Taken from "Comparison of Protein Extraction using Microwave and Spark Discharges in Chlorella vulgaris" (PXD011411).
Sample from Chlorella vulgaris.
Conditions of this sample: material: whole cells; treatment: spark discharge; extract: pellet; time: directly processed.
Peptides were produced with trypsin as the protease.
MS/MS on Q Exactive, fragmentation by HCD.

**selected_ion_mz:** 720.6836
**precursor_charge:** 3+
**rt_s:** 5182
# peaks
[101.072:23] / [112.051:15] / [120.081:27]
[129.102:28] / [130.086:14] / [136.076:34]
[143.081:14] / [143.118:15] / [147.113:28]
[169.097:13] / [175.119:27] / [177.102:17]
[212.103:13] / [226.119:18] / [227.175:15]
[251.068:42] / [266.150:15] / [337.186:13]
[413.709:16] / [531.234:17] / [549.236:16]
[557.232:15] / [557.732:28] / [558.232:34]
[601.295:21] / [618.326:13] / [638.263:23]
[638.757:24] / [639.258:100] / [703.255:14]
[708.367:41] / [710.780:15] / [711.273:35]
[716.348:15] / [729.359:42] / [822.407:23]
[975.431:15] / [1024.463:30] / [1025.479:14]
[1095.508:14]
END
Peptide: [Carbamidomethyl]-FPVAEQPPAAASDNPYSSVR
Assignment confidence: speculative, 35%
Other possibilities: anything else [fair, 65%]
Peak assignments:
101.072,immonium Q
120.081,immonium F
136.076,immonium Y
175.119,y1
177.102,a1
266.150,internal PPA
337.186,internal PPAA
601.295,b5
708.367,y6
716.348,y14^2+
729.359,b6
822.407,y7
1024.463,y9
1095.508,y10